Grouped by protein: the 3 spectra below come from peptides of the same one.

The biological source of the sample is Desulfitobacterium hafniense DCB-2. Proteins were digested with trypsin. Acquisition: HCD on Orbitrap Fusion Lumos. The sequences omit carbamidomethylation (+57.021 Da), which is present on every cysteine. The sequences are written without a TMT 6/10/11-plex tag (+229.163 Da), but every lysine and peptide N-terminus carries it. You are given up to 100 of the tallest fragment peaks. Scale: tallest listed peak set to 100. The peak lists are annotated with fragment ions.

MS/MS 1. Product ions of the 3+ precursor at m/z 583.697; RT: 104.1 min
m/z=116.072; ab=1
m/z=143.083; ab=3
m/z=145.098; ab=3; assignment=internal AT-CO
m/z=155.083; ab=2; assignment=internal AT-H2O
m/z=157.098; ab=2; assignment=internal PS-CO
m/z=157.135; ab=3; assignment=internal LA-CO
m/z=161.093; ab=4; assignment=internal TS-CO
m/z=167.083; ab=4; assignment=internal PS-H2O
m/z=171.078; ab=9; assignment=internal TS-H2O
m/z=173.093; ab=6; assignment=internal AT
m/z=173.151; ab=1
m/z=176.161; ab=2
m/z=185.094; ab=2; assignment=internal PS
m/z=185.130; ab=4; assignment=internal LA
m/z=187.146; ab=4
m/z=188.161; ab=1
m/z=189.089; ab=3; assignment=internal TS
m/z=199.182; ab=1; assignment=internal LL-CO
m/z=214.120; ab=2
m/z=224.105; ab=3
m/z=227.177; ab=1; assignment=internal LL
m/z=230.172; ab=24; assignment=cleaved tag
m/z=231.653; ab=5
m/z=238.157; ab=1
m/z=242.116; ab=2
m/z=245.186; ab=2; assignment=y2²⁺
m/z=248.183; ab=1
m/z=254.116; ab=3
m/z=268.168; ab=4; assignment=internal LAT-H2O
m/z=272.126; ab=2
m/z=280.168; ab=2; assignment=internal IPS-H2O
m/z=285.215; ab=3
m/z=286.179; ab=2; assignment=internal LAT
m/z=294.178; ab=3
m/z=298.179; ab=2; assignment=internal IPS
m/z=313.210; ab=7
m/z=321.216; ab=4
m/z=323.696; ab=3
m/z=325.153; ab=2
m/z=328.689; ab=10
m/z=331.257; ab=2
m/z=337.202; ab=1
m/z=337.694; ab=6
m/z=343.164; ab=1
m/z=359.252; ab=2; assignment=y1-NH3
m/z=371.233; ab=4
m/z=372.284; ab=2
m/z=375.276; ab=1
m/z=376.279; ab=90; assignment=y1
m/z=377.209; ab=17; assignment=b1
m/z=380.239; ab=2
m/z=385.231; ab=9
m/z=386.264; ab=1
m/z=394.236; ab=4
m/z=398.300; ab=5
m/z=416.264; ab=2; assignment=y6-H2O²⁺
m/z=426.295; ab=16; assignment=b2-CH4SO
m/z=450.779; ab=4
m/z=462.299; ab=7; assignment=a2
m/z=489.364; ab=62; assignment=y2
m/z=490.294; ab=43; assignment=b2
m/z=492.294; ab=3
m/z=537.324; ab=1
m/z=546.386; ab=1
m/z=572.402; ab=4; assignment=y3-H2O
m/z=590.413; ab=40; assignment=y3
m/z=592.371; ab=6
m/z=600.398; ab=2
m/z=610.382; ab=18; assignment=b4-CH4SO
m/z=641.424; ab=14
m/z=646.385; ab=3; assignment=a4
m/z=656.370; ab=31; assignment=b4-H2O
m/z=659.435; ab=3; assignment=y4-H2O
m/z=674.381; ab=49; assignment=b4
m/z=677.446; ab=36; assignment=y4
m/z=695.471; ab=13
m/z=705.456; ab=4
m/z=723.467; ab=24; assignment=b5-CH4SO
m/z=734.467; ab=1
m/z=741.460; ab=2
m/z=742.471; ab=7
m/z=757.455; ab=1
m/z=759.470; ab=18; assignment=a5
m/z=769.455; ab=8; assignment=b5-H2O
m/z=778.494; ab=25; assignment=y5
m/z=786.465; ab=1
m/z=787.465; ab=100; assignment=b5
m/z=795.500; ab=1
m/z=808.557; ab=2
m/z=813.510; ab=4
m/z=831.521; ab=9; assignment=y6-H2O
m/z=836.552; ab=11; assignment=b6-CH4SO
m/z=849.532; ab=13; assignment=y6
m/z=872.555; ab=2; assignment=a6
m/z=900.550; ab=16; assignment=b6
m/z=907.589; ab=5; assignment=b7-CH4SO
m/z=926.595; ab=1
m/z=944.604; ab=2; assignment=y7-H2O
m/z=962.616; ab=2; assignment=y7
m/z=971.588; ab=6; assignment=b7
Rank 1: M[Oxidation]IPSLLATSTLK
Confidence in the match: very high

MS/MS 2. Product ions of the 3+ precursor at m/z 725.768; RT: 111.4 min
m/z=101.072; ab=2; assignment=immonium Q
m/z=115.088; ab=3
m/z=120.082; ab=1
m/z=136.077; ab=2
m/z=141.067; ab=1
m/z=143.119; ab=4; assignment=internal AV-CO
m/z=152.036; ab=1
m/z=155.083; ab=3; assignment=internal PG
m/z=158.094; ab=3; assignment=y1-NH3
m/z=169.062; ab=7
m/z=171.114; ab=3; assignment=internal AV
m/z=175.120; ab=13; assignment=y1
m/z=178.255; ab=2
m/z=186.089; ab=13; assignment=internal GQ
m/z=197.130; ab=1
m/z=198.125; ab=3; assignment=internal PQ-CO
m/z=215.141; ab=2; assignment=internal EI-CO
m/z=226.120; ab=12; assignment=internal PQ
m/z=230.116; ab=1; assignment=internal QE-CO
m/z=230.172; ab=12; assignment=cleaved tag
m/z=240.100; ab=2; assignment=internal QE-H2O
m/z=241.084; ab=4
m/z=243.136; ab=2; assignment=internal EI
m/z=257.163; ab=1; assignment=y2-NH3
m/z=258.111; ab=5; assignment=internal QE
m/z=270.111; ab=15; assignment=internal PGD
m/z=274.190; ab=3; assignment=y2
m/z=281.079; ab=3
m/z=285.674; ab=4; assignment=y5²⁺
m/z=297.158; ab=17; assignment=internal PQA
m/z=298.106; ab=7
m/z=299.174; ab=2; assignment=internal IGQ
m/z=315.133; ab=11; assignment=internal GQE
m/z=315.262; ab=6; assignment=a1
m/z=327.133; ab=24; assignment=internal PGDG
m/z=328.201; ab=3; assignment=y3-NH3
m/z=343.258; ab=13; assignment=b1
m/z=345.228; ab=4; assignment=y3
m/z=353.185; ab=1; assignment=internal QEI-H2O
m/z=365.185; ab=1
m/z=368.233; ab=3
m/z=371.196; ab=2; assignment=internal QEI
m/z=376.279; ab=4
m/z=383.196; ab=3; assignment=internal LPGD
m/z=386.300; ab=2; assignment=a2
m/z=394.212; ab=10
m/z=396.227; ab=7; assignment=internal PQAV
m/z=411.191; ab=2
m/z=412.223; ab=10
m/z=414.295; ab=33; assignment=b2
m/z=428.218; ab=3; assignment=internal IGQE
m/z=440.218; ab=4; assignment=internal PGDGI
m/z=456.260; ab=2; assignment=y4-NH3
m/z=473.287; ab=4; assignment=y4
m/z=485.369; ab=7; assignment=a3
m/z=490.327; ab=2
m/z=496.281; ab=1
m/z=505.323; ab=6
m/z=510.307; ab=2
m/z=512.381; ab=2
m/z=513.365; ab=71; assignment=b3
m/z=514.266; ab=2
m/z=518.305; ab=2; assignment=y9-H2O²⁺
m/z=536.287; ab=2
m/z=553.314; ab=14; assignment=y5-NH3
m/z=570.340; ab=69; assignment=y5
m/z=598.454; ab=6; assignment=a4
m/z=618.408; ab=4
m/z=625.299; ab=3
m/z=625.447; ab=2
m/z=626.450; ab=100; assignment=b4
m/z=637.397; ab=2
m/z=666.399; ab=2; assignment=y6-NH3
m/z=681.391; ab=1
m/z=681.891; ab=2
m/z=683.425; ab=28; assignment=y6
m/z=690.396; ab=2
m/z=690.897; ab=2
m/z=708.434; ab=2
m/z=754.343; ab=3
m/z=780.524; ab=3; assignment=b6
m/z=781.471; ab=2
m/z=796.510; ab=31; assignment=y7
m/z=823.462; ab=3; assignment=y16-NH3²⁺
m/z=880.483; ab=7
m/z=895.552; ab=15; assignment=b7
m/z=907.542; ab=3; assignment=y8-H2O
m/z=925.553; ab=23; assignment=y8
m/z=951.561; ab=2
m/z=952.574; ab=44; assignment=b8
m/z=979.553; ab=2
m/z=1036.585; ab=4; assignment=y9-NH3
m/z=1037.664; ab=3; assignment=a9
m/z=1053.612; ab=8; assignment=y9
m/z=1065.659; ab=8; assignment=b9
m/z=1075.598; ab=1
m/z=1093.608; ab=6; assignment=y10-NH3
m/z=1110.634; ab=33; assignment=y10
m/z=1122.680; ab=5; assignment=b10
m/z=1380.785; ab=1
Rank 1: IAVLPGDGIGQEIIPQAVR
Confidence in the match: very high

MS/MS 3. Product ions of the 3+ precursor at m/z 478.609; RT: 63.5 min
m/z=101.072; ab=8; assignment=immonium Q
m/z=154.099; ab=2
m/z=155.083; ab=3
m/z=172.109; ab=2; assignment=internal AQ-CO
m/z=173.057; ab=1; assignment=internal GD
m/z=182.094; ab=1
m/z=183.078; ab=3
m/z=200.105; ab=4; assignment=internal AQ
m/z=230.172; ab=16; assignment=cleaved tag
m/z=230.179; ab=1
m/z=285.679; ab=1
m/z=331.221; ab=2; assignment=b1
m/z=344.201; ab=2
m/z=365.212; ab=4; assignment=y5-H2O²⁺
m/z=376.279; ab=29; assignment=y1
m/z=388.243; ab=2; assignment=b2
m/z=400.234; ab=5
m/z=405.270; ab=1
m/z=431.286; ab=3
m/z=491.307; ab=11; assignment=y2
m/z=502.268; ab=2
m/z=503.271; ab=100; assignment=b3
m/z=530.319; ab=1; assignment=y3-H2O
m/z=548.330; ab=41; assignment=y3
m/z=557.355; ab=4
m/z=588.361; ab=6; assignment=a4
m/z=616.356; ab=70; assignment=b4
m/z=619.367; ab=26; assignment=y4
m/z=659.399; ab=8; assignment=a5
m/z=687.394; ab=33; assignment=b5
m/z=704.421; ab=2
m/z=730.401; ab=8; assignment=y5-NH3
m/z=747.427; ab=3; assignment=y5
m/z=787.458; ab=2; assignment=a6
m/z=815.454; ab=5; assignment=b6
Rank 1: TGDLAQAGDK
Confidence in the match: very high

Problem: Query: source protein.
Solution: 3-isopropylmalate dehydrogenase (leuB, Q24XT2).

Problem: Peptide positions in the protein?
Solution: IAVLPGDGIGQEIIPQAVR (4-22), MIPSLLATSTLK (110-121), TGDLAQAGDK (328-337).

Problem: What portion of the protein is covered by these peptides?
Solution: Coverage = 41/352 residues = 12%.